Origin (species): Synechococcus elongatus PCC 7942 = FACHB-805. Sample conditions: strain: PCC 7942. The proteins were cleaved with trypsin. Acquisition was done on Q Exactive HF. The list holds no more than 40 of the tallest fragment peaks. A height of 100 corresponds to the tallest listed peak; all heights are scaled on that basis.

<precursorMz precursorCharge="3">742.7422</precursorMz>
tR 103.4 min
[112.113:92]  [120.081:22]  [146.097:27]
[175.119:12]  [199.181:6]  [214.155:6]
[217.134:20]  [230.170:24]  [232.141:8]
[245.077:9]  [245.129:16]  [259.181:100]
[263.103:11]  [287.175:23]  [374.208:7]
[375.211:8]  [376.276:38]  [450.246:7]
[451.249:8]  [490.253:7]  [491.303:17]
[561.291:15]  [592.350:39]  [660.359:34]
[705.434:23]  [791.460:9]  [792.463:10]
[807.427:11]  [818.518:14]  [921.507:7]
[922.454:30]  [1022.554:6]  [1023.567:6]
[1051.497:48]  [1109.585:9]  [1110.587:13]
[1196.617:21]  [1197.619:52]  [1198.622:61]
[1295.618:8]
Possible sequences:
1. [TMT6plex]-MEAVFDEPFILITDK[TMT6plex] [high]
Chemical formula: C98[13C]8H166N18[15N]2O29S
Precursor error: -0.5 ppm
Bonds covered: 12 of 14
Measured neutral mass: 2225.205 Da
Stretches of unproven order: M1-E2, P8-F9
Peak annotations: 376.28 is y(1) | 491.30 is y(2) | 592.35 is y(3) | 705.43 is y(4) | 818.52 is y(5) | 490.25 is b(2) | 561.29 is b(3) | 660.36 is b(4) | 807.43 is b(5) | 922.45 is b(6) | 1051.50 is b(7) | 1295.62 is b(9) | 120.08 is F immonium | 230.17 is cleaved tag